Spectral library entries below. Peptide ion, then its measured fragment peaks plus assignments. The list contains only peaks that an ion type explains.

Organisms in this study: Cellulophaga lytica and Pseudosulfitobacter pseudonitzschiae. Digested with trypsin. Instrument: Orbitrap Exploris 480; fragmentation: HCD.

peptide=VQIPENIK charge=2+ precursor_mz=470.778
[101.071 13] (immonium Q)
[102.055 8] (immonium E)
[129.102 30] (y1-H2O)
[147.112 8] (y1)
[200.139 5] (a2)
[211.108 15] (b2-NH3)
[228.134 76] (b2)
[300.671 9] (y5^2)
[341.146 14] (int. PEN)
[374.244 14] (y3)
[412.237 7] (y7-H2O^2)
[454.229 15] (int. IPEN)
[461.776 6] (precursor-H2O^2)
[503.279 4] (y4)
[567.314 6] (b5)
[600.335 100] (y5)
[713.420 59] (y6)
[824.452 15] (y7-NH3)
Chance of being right: 99%

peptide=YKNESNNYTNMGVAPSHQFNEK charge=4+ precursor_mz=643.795
[104.053 12] (immonium M)
[110.072 6] (immonium H)
[120.081 6] (immonium F)
[129.102 67] (y1-H2O)
[136.076 100] (immonium Y)
[147.113 10] (y1)
[157.098 9] (int. GV)
[189.069 6] (int. MG)
[216.098 17] (int. TN)
[218.097 9] (int. NM-CO)
[228.136 5] (int. GVA)
[244.093 6] (int. NE)
[246.092 11] (int. NM)
[288.139 10] (int. MGV)
[292.166 12] (b2)
[303.114 12] (int. NMG)
[390.198 6] (y3)
[401.697 7] (y6^2)
[417.177 8] (b7-NH3^2)
[425.689 12] (b7^2)
[485.223 6] (y8-NH3^2)
[493.738 67] (y8^2)
[507.226 5] (b8^2)
[529.257 57] (y9^2)
[537.267 9] (y4)
[557.743 8] (b9^2)
[578.790 13] (y10^2)
[606.253 5] (b10-NH3^2)
[607.303 67] (y11^2)
[648.305 5] (y5-NH3)
[665.327 14] (y5)
[672.823 29] (y12^2)
[721.332 9] (y13-NH3^2)
[729.841 18] (y13^2)
[736.327 7] (b6)
[771.859 7] (y14-NH3^2)
[780.364 23] (y14^2)
[802.386 10] (y6)
[833.349 11] (b7-NH3)
[850.371 27] (b7)
[889.423 14] (y7)
[969.451 9] (y8-NH3)
[986.471 89] (y8)
[1013.433 6] (b8)
[1057.507 43] (y9)
[1213.606 11] (y11)
Chance of being right: 99%

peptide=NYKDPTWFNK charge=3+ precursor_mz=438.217
[120.081 100] (immonium F)
[129.102 45] (y1-H2O)
[130.086 7] (y1-NH3)
[136.076 23] (immonium Y)
[147.113 18] (y1)
[159.092 31] (immonium W)
[244.131 7] (y2-NH3)
[250.119 11] (a2)
[261.156 22] (y2)
[289.144 7] (y4-NH3^2)
[407.194 5] (int. YKD)
[408.225 26] (y3)
[504.209 8] (b4-NH3)
[521.237 13] (b4)
[594.303 33] (y4)
[719.340 5] (b6)
[792.409 7] (y6)
[907.446 7] (y7)
Chance of being right: 99%

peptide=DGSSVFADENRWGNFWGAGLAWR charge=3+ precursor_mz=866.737
[120.081 17] (immonium F)
[159.092 8] (immonium W)
[159.113 5] (int. SV-CO)
[171.113 10] (int. GL)
[173.057 8] (b2)
[187.111 5] (int. SV)
[242.080 8] (b3-H2O)
[260.089 8] (b3)
[329.110 19] (b4-H2O)
[347.122 6] (b4)
[428.178 15] (b5-H2O)
[673.384 5] (y6)
[730.404 28] (y7)
[845.923 12] (y14^2)
[910.447 14] (y15^2)
[916.484 12] (y8)
[967.954 23] (y16^2)
[1003.477 38] (y17^2)
[1077.017 100] (y18^2)
[1126.547 19] (y19^2)
[1170.049 12] (y20^2)
Chance of being right: 99%

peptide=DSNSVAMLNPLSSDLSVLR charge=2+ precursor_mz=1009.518
[175.119 6] (y1)
[202.083 4] (int. SN)
[203.066 3] (b2)
[288.203 6] (y2)
[299.101 3] (b3-H2O)
[317.108 4] (b3)
[386.131 31] (b4-H2O)
[404.142 18] (b4)
[474.305 8] (y4)
[485.199 20] (b5-H2O)
[503.210 7] (b5)
[543.812 3] (y10^2)
[556.236 10] (b6-H2O)
[557.226 8] (b6-NH3)
[574.247 17] (b6)
[587.388 13] (y5)
[687.278 6] (b7-H2O)
[688.260 7] (b7-NH3)
[702.413 4] (y6)
[705.285 8] (b7)
[789.451 9] (y7)
[800.361 4] (b8-H2O)
[801.351 6] (b8-NH3)
[818.370 6] (b8)
[876.480 15] (y8)
[915.396 4] (b9-NH3)
[989.561 5] (y9)
[1086.616 100] (y10)
[1182.654 3] (y11-H2O)
[1200.660 69] (y11)
[1313.742 31] (y12)
[1444.785 22] (y13)
[1445.784 22] (y13 isotope)
[1515.821 34] (y14)
[1516.825 35] (y14 isotope)
[1614.890 3] (y15)
Chance of being right: 99%

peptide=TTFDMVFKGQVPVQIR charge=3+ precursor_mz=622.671
[104.053 6] (immonium M)
[120.081 32] (immonium F)
[175.107 40] (a2)
[185.092 11] (b2-H2O)
[203.103 31] (b2)
[203.122 8] (int. MV-CO)
[231.116 6] (int. MV)
[247.075 7] (int. DM)
[263.102 11] (int. FD)
[276.171 14] (int. FK)
[306.695 17] (y5^2)
[332.161 7] (b3-H2O)
[346.143 9] (int. DMV)
[364.150 5] (int. TFD)
[394.143 16] (int. FDM)
[413.251 3] (int. KGQV)
[416.263 9] (y3)
[493.210 8] (int. FDMV)
[512.817 18] (y9^2)
[515.329 6] (y4)
[586.351 16] (y10^2)
[595.357 3] (y5-NH3)
[612.383 100] (y5)
[635.885 11] (y11^2)
[701.405 21] (y12^2)
[711.453 17] (y6)
[758.919 26] (y13^2)
[823.944 3] (y14-NH3^2)
[832.454 37] (y14^2)
[839.512 9] (y7)
[879.504 3] (y8-NH3)
[882.986 4] (y15^2)
[896.533 64] (y8)
[1024.624 21] (y9)
[1155.560 5] (b10)
[1171.697 18] (y10)
Chance of being right: 99%